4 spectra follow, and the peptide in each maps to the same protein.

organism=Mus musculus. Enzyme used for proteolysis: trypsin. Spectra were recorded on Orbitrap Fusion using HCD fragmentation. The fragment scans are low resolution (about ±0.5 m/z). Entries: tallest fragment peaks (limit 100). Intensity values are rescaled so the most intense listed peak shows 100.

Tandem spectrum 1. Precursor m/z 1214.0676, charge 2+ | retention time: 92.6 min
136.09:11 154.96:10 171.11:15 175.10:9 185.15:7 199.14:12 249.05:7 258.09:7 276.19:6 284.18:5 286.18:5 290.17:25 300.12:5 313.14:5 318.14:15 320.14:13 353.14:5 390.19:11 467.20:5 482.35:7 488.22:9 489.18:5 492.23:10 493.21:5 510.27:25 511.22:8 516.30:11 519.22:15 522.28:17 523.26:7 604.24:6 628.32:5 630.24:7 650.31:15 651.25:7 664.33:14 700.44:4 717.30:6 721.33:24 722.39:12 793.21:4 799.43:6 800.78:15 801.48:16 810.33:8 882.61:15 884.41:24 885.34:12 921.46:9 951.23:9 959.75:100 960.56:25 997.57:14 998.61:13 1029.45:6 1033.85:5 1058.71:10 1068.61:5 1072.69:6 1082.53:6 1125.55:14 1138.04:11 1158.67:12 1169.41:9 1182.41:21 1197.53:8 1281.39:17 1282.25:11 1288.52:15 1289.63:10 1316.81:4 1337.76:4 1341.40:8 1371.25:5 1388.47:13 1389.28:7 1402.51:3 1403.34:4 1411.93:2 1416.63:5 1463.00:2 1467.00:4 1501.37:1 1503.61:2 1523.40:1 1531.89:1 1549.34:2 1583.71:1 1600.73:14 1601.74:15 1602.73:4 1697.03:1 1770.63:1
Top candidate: (-17.03)-QLSPTPGYPSQYQLYAMENTR
Confidence: 99%
Marked peaks: 136.09: Y immonium; 175.10: y1; 258.09: y2-H2O; 276.19: y2; 284.18: a3; 390.19: y3; 482.35: a5; 492.23: b5-H2O; 510.27: b5; 511.22: b5 M+1; 519.22: y4; 650.31: y5; 651.25: y5 M+1; 664.33: b7; 721.33: y6; 722.39: y6 M+1; 799.43: a8; 800.78: y13++; 810.33: b8-NH3; 882.61: y14++; 884.41: y7; 885.34: y7 M+1; 959.75: y16++; 997.57: y8; 1058.71: y18++; 1125.55: y9; 1158.67: y20++; 1288.52: y10; 1289.63: y10 M+1; 1416.63: y11; 1583.71: y13-NH3; 1600.73: y13; 1601.74: y13 M+1

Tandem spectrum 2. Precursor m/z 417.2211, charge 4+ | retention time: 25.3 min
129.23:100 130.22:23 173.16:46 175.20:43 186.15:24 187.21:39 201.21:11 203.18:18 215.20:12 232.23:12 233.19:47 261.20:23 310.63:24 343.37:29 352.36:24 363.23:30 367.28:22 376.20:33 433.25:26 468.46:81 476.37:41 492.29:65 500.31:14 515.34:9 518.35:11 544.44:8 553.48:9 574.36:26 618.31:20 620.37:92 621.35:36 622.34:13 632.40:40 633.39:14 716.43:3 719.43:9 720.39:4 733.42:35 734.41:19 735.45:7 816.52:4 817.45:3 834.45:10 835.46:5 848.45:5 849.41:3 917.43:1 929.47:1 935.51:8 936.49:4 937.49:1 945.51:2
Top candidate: GKPYDGITTIKEMGR
Confidence: 99%
Marked peaks: 175.20: y1; 186.15: b2; 215.20: y2-NH3; 232.23: y2; 310.63: y5++; 363.23: y3; 367.28: y6++; 468.46: y8++; 492.29: y4; 553.48: y10++; 618.31: b6; 620.37: y5; 621.35: y5 M+1; 716.43: y6-NH3; 733.42: y6; 734.41: y6 M+1; 816.52: y7-H2O; 834.45: y7; 835.46: y7 M+1; 935.51: y8; 936.49: y8 M+1

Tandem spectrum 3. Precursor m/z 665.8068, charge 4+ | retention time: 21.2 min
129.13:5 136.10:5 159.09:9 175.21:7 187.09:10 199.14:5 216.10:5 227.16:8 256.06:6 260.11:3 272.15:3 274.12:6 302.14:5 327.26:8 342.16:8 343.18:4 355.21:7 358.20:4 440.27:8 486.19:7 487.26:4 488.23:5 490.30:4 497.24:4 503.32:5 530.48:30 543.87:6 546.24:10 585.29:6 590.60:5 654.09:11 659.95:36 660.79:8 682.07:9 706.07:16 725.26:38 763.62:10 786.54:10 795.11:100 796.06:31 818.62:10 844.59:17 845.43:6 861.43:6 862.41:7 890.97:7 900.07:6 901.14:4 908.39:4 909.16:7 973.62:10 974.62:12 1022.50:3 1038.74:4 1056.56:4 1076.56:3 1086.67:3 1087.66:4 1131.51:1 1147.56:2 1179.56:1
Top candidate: ADSVDPEMQVPENTASKGEGDAKER
Confidence: 99%
Marked peaks: 159.09: a2; 175.21: y1; 187.09: b2; 274.12: b3; 355.21: b4-H2O; 488.23: b5; 503.32: y4; 530.48: y15+++; 585.29: b6; 682.07: y13++; 725.26: y20+++; 763.62: y21+++; 795.11: y15++; 844.59: y16++; 861.43: y8; 973.62: b9; 1038.74: y19++; 1076.56: y10; 1147.56: y11

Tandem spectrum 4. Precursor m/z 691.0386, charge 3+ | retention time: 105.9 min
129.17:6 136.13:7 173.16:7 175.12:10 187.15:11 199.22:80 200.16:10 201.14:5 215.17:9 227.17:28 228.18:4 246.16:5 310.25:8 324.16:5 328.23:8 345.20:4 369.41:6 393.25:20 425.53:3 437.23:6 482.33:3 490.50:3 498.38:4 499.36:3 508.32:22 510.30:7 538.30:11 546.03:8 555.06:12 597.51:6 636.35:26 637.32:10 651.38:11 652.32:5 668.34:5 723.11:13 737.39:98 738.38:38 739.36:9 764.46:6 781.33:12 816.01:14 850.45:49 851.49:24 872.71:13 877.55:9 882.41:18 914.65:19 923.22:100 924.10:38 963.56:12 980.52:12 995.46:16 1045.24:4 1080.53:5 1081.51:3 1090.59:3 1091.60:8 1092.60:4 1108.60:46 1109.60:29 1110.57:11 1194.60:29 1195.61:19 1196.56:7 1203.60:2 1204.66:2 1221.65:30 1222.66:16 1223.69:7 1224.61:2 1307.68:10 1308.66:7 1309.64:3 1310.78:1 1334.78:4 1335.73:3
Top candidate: LITLADHICQIITQDFAR
Confidence: 99%
Marked peaks: 175.12: y1; 199.22: a2; 227.17: b2; 246.16: y2; 310.25: b3-H2O; 328.23: b3; 369.41: y6++; 393.25: y3; 508.32: y4; 546.03: b10-H2O++ or y9++; 555.06: b10++; 636.35: y5; 637.32: y5 M+1; 723.11: y12++; 737.39: y6; 738.38: y6 M+1; 764.46: b7; 816.01: y14++; 850.45: y7; 851.49: y7 M+1; 872.71: y15++; 877.55: b8; 923.22: y16++; 963.56: y8; 980.52: b9; 1090.59: b10-H2O; 1091.60: y9; 1092.60: y9 M+1; 1108.60: b10; 1109.60: b10 M+1; 1194.60: y10; 1195.61: y10 M+1; 1204.66: b11-NH3; 1221.65: b11; 1222.66: b11 M+1; 1307.68: y11; 1308.66: y11 M+1; 1334.78: b12; 1335.73: b12 M+1

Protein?
Nuclear receptor corepressor 1 (Ncor1, Q60974).